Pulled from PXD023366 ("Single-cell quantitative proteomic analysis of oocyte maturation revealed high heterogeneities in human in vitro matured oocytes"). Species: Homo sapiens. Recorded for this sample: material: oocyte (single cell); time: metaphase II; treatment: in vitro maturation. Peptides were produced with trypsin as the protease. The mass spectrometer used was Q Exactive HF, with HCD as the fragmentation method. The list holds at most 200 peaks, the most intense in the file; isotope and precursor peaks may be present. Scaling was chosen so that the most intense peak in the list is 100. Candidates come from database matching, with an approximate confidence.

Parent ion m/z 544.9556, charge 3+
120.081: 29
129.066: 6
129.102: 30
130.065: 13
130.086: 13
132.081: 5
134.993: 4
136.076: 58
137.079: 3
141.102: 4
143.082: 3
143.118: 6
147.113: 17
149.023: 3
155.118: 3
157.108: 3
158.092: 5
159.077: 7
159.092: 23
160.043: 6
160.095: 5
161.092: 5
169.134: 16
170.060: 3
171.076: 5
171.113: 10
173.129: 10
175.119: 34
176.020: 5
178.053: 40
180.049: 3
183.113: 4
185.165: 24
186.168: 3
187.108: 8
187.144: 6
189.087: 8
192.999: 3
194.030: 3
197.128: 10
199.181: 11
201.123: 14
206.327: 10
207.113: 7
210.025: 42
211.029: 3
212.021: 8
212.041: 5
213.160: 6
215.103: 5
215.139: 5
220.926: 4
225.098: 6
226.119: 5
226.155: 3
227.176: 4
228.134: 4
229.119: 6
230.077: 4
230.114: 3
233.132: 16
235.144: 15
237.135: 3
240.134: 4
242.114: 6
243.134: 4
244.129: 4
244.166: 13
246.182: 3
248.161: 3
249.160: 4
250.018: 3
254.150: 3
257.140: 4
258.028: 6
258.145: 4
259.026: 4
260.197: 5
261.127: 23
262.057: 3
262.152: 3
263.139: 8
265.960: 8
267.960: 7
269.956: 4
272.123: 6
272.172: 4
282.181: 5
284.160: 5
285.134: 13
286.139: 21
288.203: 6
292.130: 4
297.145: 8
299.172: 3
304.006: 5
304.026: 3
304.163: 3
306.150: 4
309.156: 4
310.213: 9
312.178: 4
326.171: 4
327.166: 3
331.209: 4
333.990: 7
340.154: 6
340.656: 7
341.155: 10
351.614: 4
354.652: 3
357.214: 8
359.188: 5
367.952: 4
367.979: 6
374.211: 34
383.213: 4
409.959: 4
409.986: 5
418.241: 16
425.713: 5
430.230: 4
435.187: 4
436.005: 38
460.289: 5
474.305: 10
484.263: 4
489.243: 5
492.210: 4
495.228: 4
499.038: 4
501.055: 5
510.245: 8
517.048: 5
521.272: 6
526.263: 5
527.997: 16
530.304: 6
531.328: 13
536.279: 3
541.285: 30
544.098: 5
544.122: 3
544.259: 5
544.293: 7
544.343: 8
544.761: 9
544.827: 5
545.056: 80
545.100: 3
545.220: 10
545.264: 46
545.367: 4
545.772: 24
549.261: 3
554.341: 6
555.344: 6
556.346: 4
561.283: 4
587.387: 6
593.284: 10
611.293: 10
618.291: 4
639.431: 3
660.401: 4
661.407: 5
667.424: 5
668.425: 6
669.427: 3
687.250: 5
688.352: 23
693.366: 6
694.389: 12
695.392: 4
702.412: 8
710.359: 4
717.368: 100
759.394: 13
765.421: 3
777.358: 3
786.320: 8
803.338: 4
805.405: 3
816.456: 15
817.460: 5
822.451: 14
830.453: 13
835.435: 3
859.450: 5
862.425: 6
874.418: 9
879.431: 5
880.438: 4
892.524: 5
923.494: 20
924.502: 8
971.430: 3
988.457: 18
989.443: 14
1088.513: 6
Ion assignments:
- y1 +R, 175.119
- y3 +GV, 331.209
- y4 +S, 418.241
- y5 +L, 531.328
- y6 +Y, 694.389
- y7 +A, 765.421
- y7²⁺, 383.213
- y8 +G, 822.451
- y9 +T, 923.494
- b2 +HF, 285.134
- b4 +PQ, 510.245
- b5 +T, 611.293
- b5²⁺, 306.150
- b6 +V, 710.359
- y1-H2O, 157.108
- y1-NH3, 158.092
- y7-H2O²⁺, 374.211
- b5-H2O, 593.284
- b5-H2O²⁺, 297.145
- b8-H2O²⁺, 425.713
- a2, 257.140
- int. SGV-H2O, 226.119
- int. TGA, 230.114
- int. VTG-H2O, 240.134
- int. SGV, 244.129
- int. VTG, 258.145
- int. GAY, 292.130
- int. PQT-H2O, 309.156
- int. PQT, 327.166
- int. LSGV, 357.214
- int. QTVT, 430.230
- imm(F), 120.081
- imm(Y), 136.076
- imm(Y)+i, 137.079
- y6+i, 695.392
- y9+i, 924.502
Call: HFPQTVTGAYLSGVR [0.99]
Modifications: none
Formula: C74H113N21O21
Monoisotopic mass: 1631.8420 Da
From protein: Lysine-specific histone demethylase 2 (KDM1B, Q8NB78)
Position in protein: 800-814
Organism: Homo sapiens
Neutral mass: 1631.845 Da
Looks chimeric with: LGDVYVNDAFGTAHR, 3+, precursor 545.60. Ions: b2 171.113, b3 286.139, y2 312.178, y4 484.263, y5 541.285, y6 688.352, y7 759.394, y8 874.418, y9 988.457